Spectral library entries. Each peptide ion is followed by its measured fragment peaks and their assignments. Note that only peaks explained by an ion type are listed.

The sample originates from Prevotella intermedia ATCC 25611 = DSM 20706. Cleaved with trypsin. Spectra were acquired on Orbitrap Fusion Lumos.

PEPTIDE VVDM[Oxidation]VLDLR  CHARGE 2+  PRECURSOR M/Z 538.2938
86.097	884	immonium L/I
158.093	101	y1-NH3
171.150	989	a2
175.120	581	y1
199.145	271	b2
288.205	999	y2
314.174	116	b3
362.142	170	internal VDM[Oxidation]
403.233	106	y3
516.318	241	y4
615.388	321	y5
698.426	115	y6-CH4SO
762.423	136	y6
813.453	680	y7-CH4SO
877.452	487	y7
976.518	70	y8
Confidence in the match: secure, 99%